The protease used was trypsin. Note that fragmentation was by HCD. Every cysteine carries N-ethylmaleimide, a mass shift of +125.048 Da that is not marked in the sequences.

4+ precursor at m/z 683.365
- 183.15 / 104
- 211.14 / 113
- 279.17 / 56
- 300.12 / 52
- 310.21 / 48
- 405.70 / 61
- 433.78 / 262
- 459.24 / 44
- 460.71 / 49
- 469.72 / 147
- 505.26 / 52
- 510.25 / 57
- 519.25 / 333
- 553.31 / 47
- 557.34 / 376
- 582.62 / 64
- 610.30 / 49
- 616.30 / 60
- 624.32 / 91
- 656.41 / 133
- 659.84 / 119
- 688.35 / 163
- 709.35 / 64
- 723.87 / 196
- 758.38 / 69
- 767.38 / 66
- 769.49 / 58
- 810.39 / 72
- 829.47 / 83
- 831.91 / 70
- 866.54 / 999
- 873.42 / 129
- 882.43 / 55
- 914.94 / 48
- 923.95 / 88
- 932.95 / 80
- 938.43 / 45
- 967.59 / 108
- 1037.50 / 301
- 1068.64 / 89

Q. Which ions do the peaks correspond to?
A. y5 at 557.34, y5^2+ at 279.17, y6 at 656.41, y7 at 769.49, y8 at 866.54, y8^2+ at 433.78, y9 at 967.59, y10 at 1068.64, b9 at 938.43, b9^2+ at 469.72, b10 at 1037.50, b10^2+ at 519.25, b12^2+ at 624.32, b13^2+ at 659.84, b14^2+ at 688.35, b14^3+ at 459.24, b15^2+ at 723.87, b16^2+ at 767.38, b17^2+ at 831.91, b18^2+ at 882.43, b19^2+ at 932.95, b9-H2O^2+ at 460.71, b10-H2O^2+ at 510.25, b16-H2O^2+ at 758.38, b18-H2O^2+ at 873.42, b19-H2O^2+ at 923.95, int PL-CO at 183.15, int PL at 211.14, int VPL at 310.21

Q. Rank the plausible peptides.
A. {"SDHKPSQSAVPLAGASETTPIVPLATR": "99%"}

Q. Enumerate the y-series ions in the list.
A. y5, y6, y7, y8, y9 and y10.

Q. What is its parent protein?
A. Uncharacterized protein (FGENESH: predicted gene_9.258, A0A0K3CPD6, Rhodotorula toruloides), residues 340 to 366.